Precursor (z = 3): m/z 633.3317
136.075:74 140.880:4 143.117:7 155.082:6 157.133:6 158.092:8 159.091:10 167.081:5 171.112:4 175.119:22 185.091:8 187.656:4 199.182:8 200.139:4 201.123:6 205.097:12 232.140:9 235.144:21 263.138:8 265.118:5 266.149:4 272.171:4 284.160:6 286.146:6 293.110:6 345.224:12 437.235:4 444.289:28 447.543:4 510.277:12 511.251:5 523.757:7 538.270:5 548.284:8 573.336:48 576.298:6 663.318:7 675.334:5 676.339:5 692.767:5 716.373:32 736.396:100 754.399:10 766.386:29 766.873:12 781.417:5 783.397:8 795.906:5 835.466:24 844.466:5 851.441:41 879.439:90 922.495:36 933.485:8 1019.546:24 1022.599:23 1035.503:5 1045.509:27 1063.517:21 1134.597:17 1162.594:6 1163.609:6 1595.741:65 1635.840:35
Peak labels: Y immonium (136.08), LG-CO internal (143.12), y1-NH3+ (158.09), PS-H2O internal (167.08), LG internal (171.11), y1+ (175.12), PS internal (185.09), y2+ (232.14), a2+ (235.14), b2+ (263.14), YE-CO internal (265.12), PSV-H2O internal (266.15), PSV internal (284.16), YE internal (293.11), y3+ (345.22), y4+ (444.29), y9++ (510.28), b9-NH3++ (523.76), b4+ (548.28), y5+ (573.34), PSVYEV internal (675.33), b6+ (716.37), y6+ (736.40), y7+ (835.47), a7+ (851.44), b7+ (879.44), y8+ (922.50), y9+ (1019.55), b9-H2O+ (1045.51), b9+ (1063.52), a10+ (1134.60), b10+ (1162.59), y14+ (1635.84)
Candidate: YVERPAYPSVYEVLGR
Estimated probability: 0.99
Modified residues: none
Monoisotopic mass: 1896.9734 Da
Precursor mass error: -0.1 ppm
Source protein: D-hydantoinase/dihydropyrimidinase (dht, Q9I676)
Residues: 452-467
Measured neutral mass: 1896.973 Da
Order taken from the database: Y1-V2, E3-R4, P5-A6

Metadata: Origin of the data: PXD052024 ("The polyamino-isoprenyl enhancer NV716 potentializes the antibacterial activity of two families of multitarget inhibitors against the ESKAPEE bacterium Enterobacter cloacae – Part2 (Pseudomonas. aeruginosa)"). Organism(s): Pseudomonas aeruginosa BWHPSA046. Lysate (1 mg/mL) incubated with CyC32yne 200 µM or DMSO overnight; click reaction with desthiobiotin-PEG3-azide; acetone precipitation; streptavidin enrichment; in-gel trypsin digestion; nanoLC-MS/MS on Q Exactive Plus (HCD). The sample: strain: PAO1; material: total cell lysate; extract: streptavidin enrichment of desthiobiotin-clicked proteins. Protease used: trypsin. The mass spectrometer used for acquisition was Q Exactive Plus. Note that fragments of known charge are reported as if singly charged.